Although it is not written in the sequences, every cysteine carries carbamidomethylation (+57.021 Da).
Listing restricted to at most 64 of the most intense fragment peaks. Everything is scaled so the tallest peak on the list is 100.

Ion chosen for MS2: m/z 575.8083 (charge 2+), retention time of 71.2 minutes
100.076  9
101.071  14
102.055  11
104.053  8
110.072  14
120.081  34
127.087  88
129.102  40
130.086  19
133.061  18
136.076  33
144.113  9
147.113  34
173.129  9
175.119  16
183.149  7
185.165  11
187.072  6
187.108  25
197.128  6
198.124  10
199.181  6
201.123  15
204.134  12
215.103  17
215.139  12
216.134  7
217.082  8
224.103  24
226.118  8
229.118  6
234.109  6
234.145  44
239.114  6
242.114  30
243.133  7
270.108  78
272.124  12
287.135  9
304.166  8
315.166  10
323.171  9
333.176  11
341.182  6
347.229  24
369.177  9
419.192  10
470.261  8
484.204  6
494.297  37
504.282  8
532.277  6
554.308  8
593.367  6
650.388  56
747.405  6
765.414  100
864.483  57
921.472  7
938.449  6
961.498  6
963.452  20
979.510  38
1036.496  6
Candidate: (carb)-KDVDGVFLSK
Certainty: high
Mods: carbamylation on the N-terminus | Precursor mass error: -0.8 ppm | From protein: Keratin, type II cytoskeletal 78 (KRT78, Q8N1N4) | Order taken from the database: none
Fragment matches: 147.113 = y1, 234.145 = y2, 347.229 = y3, 494.297 = y4, 593.367 = y5, 650.388 = y6, 765.414 = y7, 864.483 = y8, 979.510 = y9, 287.135 = b2, 129.102 = y1-H2O, 130.086 = y1-NH3, 216.134 = y2-H2O, 747.405 = y7-H2O, 961.498 = y9-H2O, 270.108 = b2-NH3, 369.177 = b3-NH3, 484.204 = b4-NH3, 144.113 = a1, 173.129 = int(LS-CO), 187.108 = int(DV-CO), 201.123 = int(LS), 215.103 = int(DV), 272.124 = int(VDG), 304.166 = int(GVF), 419.192 = int(DGVF), 120.081 = immonium F

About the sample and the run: Taxonomy: Homo sapiens. Sample conditions: material: saliva; clinical group: healthy; fraction: 2. Proteins were cut into peptides with trypsin. The data were collected using HCD fragmentation.